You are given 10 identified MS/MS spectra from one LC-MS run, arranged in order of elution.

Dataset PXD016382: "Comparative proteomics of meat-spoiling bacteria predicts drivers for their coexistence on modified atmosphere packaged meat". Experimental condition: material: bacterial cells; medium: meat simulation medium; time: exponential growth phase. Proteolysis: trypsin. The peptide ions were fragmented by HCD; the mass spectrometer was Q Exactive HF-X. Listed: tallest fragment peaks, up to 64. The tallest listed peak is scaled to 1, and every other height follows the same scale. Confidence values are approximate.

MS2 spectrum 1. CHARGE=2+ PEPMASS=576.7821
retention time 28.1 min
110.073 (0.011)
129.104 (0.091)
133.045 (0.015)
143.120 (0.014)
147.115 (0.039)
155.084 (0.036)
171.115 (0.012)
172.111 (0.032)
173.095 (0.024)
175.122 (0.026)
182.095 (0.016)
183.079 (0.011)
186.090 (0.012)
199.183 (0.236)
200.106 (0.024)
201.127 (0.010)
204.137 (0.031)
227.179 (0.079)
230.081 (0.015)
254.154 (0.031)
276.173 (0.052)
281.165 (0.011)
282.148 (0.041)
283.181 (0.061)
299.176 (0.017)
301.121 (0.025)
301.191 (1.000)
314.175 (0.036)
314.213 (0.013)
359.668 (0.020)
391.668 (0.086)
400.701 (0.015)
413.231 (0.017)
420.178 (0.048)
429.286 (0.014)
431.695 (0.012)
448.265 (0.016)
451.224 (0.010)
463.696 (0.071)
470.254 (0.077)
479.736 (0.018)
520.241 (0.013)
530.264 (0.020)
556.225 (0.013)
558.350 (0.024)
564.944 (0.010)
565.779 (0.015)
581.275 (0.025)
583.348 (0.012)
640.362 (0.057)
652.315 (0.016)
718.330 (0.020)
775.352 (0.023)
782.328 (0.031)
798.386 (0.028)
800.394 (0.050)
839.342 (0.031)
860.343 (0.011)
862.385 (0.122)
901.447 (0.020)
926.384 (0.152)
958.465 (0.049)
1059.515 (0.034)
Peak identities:
y1 175.122
y4 556.225
y6 782.328
y6^2 391.668
y7^2 420.178
y8 926.384
y8^2 463.696
y9^2 520.241
b2 227.179
b3 314.213
y6-CH4SO 718.330
y6-CH4SO^2 359.668
y7-CH4SO 775.352
y8-CH4SO 862.385
y8-CH4SO^2 431.695
a2 199.183
Peptide call: IISGPEM(ox)M(ox)SR
How sure: 99%
Matched intensity: 30%
Bond coverage: 6 of 9
From protein: Ribonuclease J (rnjB, A0A1D2KR52)
Likely interfering peptide: QAVANDATGTC(cam)GIGHTR [z=3] - b2 200.106, y2 276.173, b3 299.176, y3 413.231, y4 470.254, y6 640.362, y7 800.394, y8 901.447, y9 958.465, y10 1059.515

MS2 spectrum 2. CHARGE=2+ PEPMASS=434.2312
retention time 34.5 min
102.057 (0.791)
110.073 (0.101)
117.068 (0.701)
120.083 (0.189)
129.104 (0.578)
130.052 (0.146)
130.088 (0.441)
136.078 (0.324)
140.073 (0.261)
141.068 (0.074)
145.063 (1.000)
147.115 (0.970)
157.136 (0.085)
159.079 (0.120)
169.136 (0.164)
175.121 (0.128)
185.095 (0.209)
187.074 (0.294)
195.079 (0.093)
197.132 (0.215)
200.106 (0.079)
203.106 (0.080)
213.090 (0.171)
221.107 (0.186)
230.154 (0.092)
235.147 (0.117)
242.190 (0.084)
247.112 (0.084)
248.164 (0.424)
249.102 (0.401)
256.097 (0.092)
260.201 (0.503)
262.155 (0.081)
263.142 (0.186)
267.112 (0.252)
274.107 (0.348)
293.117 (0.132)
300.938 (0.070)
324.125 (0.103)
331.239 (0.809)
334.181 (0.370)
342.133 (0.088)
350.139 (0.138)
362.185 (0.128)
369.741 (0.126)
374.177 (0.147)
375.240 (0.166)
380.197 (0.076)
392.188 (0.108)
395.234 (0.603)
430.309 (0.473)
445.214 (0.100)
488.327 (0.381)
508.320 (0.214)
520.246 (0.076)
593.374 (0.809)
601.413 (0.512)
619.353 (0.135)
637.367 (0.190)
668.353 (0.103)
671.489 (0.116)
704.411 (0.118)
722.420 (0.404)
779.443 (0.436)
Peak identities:
y1 147.115
y2 248.164
y3 395.234
y4 508.320
y5 637.367
y1-H2O 129.104
y1-NH3 130.088
y2-H2O 230.154
y5-H2O 619.353
b2-H2O 213.090
b3-H2O 342.133
a1 102.057
a2 203.106
imm. F 120.083
Peptide call: ETEIFTK
How sure: 99%
Matched intensity: 29%
Bond coverage: 5 of 6
From protein: Penicillin-binding transpeptidase domain-containing protein (CNY62_03105, A0A1D2LX13)
Likely interfering peptide: SGEYVALK [z=2] - b2 145.063, y2 260.201, b3 274.107, y3 331.239, y4 430.309, y5 593.374, y6 722.420, y7 779.443

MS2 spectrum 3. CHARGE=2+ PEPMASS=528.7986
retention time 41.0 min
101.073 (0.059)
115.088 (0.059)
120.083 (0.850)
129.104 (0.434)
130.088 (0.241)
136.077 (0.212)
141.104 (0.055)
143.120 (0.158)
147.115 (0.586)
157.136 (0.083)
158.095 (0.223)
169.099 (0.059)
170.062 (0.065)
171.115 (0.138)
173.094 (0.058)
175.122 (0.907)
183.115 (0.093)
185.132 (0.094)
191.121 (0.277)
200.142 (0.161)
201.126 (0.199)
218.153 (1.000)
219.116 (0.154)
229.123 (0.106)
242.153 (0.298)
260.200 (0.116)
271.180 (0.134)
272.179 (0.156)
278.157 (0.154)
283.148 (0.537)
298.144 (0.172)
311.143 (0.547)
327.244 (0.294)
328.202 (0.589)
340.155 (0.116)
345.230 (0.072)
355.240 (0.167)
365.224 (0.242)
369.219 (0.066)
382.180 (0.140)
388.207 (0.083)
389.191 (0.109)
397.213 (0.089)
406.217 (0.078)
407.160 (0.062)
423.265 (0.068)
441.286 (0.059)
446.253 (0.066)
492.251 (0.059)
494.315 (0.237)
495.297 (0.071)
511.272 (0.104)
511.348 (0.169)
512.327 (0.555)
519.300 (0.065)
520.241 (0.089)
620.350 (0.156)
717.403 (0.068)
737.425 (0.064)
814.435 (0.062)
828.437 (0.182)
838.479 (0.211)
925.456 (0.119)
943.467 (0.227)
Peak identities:
y1 147.115
y2 260.200
y3 423.265
y6 737.425
y6^2 369.219
y7 838.479
b2 219.116
y1-H2O 129.104
y1-NH3 130.088
y8-H2O^2 446.253
b4-H2O 389.191
a2 191.121
imm. Q 101.073
imm. F 120.083
imm. Y 136.077
Peptide call: FATSQVYLK
How sure: 99%
Matched intensity: 27%
Bond coverage: 5 of 8

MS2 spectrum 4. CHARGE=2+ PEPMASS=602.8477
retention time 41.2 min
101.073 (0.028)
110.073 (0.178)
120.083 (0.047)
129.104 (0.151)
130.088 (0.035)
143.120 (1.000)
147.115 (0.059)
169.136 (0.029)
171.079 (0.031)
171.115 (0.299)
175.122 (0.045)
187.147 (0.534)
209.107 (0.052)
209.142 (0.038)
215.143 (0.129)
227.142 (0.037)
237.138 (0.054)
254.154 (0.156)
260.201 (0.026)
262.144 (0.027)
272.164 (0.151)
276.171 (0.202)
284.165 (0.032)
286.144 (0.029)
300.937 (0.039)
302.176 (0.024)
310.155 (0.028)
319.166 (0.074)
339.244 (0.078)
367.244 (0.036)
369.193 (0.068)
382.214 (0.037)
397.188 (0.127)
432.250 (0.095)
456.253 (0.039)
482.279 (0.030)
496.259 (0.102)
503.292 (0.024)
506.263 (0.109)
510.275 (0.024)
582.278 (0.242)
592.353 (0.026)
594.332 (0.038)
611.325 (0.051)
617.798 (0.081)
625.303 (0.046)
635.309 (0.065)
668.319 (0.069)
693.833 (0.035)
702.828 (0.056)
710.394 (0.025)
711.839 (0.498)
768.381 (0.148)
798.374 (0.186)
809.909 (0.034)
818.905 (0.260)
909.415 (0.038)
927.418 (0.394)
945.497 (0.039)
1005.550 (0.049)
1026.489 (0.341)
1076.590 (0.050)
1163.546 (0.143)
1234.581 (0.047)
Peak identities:
y1 147.115
y2 260.201
y5 592.353
y9 1005.550
y10 1076.590
b9 945.497
y1-H2O 129.104
y1-NH3 130.088
b3-NH3 254.154
b4-H2O 382.214
b5-H2O 496.259
precursor-NH3^2 594.332
imm. F 120.083
Peptide call: KAAENVANFLK
How sure: 90%
Matched intensity: 11%
Bond coverage: 5 of 10
From protein: Single-stranded DNA-binding protein (ssbA, A0A1D2M051)
Likely interfering peptide: GITISTAHVEYETETR [z=3] - b2 171.115, y1 175.122, b3 272.164, y2 276.171, y4 506.263, y5 635.309, y6 798.374, y7 927.418, y8 1026.489, y9 1163.546, y10 1234.581

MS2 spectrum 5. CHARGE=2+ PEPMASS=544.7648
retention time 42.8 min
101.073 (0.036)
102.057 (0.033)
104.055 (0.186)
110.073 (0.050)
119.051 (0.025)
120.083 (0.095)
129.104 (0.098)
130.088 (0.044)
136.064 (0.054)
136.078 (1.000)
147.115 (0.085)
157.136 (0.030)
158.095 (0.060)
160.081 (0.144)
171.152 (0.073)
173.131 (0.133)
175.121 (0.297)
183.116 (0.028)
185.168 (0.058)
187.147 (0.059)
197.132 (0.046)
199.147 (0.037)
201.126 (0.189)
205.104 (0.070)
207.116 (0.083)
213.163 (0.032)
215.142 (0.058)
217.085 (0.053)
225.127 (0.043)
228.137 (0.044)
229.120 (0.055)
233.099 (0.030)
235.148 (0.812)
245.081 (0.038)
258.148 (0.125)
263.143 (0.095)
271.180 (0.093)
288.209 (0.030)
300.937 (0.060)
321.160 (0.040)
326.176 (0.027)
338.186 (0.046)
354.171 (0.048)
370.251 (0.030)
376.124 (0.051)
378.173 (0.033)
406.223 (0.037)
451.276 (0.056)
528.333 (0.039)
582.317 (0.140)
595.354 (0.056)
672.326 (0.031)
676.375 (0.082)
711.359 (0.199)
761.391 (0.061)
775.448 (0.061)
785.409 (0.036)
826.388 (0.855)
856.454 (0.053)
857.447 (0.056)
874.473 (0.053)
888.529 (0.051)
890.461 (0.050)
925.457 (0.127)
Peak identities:
y1 175.121
y2 338.186
y3 451.276
y4 582.317
y5 711.359
y6 826.388
y7 925.457
b2 263.143
b3 378.173
y1-NH3 158.095
y2-NH3 321.160
a2 235.148
internal-DE-CO 217.085
internal-DE 245.081
internal-DEM 376.124
imm. E 102.057
imm. M 104.055
imm. Y 136.078
Peptide call: YVDEMLYR
How sure: 99%
Matched intensity: 60%
Bond coverage: 7 of 7

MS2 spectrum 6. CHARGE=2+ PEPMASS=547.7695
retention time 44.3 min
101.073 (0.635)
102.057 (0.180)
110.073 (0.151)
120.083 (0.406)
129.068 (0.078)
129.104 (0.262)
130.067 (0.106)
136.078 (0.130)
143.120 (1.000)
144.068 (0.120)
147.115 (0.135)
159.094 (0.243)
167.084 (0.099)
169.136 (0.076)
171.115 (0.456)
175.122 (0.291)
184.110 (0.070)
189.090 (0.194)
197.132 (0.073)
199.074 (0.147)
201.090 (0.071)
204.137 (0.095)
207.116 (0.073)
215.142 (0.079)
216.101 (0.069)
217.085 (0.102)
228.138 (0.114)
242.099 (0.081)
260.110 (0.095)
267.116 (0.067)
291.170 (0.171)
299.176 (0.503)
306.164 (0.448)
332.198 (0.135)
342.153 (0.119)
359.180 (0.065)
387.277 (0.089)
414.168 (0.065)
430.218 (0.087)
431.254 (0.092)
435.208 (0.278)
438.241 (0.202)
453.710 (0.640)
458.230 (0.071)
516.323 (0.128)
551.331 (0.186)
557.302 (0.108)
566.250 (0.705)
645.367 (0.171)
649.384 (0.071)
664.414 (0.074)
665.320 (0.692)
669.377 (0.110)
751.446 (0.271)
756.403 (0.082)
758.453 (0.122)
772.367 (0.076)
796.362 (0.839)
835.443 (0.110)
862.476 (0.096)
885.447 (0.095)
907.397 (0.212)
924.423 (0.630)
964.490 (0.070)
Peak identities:
y1 175.122
y2 306.164
y3 435.208
y4 566.250
y5 665.320
y6 796.362
y7 924.423
b2 171.115
b3 299.176
b4 430.218
y7-NH3 907.397
y7-H2O^2 453.710
a2 143.120
internal-VQ 228.138
internal-QM 260.110
internal-VQM 359.180
imm. Q 101.073
imm. E 102.057
Peptide call: AVQMVMEMR
How sure: 99%
Matched intensity: 58%
Bond coverage: 7 of 8
From protein: Teichoic acid D-alanyltransferase (dltB, A0A1D2LER8)
Likely interfering peptide: KAEEVQAEIEALGQK [z=3] - y1 147.115, y3 332.198, b4 458.230, y5 516.323, b5 557.302, y6 645.367, b7 756.403, y7 758.453, b8 885.447

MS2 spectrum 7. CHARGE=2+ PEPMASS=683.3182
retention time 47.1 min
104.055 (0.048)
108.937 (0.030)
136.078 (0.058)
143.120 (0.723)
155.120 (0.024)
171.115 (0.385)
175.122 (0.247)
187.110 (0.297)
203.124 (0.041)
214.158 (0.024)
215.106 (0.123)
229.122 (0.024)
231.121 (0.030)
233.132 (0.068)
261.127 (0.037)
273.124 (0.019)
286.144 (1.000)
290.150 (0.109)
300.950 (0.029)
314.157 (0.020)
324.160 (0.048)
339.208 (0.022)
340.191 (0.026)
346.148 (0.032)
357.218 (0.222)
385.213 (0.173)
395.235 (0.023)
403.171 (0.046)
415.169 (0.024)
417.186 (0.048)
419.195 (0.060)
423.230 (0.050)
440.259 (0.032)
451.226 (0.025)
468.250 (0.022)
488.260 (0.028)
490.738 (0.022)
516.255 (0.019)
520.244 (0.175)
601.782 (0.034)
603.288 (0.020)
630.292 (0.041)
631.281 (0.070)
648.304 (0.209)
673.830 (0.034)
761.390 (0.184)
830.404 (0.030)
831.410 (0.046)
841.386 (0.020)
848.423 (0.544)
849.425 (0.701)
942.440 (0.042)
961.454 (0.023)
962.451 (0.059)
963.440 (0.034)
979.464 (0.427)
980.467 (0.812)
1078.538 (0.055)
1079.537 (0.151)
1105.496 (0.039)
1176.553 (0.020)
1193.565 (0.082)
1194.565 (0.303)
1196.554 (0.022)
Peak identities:
y5^2 290.150
y7 841.386
y8 942.440
y9 1105.496
y10^2 601.782
b2 261.127
a2 233.132
imm. M 104.055
imm. Y 136.078
Peptide call: YPYTFDMTEAK
How sure: 90%
Matched intensity: 5%
Bond coverage: 5 of 10
Likely interfering peptide: GIDVMSLQTEDR [z=2] - b2 171.115, y1 175.122, b3 286.144, b4 385.213, y3 419.195, b5 516.255, y4 520.244, b6 603.288, y5 648.304, y6 761.390, y7 848.423, y8 979.464, y9 1078.538, y10 1193.565

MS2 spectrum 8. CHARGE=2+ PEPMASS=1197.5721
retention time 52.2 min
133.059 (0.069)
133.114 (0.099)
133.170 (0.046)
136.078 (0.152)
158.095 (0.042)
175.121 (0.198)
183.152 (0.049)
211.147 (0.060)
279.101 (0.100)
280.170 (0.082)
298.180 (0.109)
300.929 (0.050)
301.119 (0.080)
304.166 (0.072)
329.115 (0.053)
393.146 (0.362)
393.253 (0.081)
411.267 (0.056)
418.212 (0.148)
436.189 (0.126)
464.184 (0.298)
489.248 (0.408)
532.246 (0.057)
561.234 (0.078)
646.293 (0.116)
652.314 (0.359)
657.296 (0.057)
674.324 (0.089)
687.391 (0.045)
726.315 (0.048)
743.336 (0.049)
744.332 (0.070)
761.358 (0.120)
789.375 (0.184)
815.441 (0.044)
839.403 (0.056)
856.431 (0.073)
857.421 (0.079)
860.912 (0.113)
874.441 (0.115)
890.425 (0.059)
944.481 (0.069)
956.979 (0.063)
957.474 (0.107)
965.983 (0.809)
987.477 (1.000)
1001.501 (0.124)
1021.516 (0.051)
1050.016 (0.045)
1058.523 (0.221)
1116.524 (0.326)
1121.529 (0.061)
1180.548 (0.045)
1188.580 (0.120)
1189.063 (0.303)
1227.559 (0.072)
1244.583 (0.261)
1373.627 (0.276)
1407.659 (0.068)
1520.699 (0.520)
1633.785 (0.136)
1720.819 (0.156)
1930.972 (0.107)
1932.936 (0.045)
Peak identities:
y1 175.121
y2 304.166
y3 418.212
y4 489.248
y5 652.314
y6 789.375
y7 890.425
y8 987.477
y9 1116.524
y10 1244.583
y11 1373.627
y12 1520.699
y13 1633.785
y14 1720.819
y14^2 860.912
y16 1930.972
y16^2 965.983
y17^2 1001.501
y18^2 1058.523
b2 279.101
b3 393.146
b4 464.184
b5 561.234
b6 674.324
b7 761.358
b8 874.441
b9 1021.516
b12 1407.659
y1-NH3 158.095
y10-NH3 1227.559
y16-H2O^2 956.979
y16-NH3^2 957.474
y18-NH3^2 1050.016
b6-NH3 657.296
b7-NH3 744.332
b8-H2O 856.431
b8-NH3 857.421
a4 436.189
precursor-NH3^2 1189.063
internal-PL-CO 183.152
internal-PL 211.147
internal-PLS-H2O 280.170
internal-PLS 298.180
internal-DNA 301.119
internal-PLSI 411.267
imm. Y 136.078
Peptide call: YDNAPLSIFEQEPTHYANER
How sure: 99%
Matched intensity: 88%
Bond coverage: 18 of 19

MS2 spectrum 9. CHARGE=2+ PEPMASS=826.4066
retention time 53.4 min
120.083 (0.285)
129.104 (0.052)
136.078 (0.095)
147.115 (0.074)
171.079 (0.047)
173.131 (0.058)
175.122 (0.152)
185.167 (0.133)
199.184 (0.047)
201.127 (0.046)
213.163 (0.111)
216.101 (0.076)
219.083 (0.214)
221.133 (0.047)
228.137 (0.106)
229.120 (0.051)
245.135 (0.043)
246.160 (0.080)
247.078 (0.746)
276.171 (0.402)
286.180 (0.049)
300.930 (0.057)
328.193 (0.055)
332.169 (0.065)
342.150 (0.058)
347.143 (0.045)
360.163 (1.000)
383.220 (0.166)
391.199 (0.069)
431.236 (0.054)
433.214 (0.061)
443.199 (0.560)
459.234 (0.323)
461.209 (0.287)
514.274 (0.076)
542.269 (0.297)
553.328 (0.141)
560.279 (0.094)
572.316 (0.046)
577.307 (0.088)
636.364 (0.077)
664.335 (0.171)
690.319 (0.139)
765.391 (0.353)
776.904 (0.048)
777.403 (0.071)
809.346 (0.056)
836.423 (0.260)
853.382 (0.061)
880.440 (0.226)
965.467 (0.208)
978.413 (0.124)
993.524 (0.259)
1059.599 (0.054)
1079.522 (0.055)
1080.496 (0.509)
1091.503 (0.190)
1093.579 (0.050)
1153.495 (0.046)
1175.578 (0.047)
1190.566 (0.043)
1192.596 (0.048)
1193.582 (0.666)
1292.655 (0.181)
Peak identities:
y1 175.122
y2 276.171
y3 391.199
y5 577.307
y6 664.335
y7 765.391
y8 836.423
y9 965.467
y10 1080.496
y11 1193.582
y12 1292.655
b2 247.078
b3 360.163
b4 459.234
b5 572.316
y5-NH3 560.279
y11-H2O 1175.578
b3-H2O 342.150
a2 219.083
a3 332.169
a4 431.236
internal-LV-CO 185.167
internal-LD-CO 201.127
internal-LV 213.163
internal-LD 229.120
internal-ML 245.135
internal-VLD 328.193
Peptide call: DMLVLDEATSSVDTR
How sure: 99%
Matched intensity: 59%
Bond coverage: 12 of 14
From protein: ABC transporter ATP-binding protein (BTBSAS_160006, A0A1D2L2S1)

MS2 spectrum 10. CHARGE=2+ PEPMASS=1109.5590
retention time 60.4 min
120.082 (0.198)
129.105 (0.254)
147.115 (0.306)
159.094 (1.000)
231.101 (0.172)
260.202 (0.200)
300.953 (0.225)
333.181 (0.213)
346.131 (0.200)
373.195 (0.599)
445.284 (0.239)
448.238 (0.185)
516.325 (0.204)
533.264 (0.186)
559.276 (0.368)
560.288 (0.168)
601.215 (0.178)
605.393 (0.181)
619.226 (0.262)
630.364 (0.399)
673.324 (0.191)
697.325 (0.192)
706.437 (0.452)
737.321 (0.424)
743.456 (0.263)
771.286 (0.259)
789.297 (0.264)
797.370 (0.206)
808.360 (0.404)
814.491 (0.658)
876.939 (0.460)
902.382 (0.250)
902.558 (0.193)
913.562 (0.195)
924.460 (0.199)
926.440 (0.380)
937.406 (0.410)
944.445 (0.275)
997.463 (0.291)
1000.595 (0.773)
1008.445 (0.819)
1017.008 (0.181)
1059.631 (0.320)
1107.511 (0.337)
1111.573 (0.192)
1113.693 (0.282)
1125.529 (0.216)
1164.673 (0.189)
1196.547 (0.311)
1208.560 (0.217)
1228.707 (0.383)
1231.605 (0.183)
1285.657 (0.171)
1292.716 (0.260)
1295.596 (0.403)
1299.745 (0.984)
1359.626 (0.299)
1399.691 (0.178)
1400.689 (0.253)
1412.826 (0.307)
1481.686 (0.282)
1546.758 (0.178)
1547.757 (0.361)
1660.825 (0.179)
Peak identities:
y1 147.115
y2 260.202
y12 1399.691
y13 1546.758
b3 373.195
b4 559.276
y1-H2O 129.105
imm. F 120.082
imm. W 159.094
y12 M+1 1400.689
Peptide call: SVWWLFDC(cam)GEATQHQLLK
How sure: 90%
Matched intensity: 18%
Bond coverage: 6 of 17
From protein: Ribonuclease Z (rnz, A0A1D2LRT5)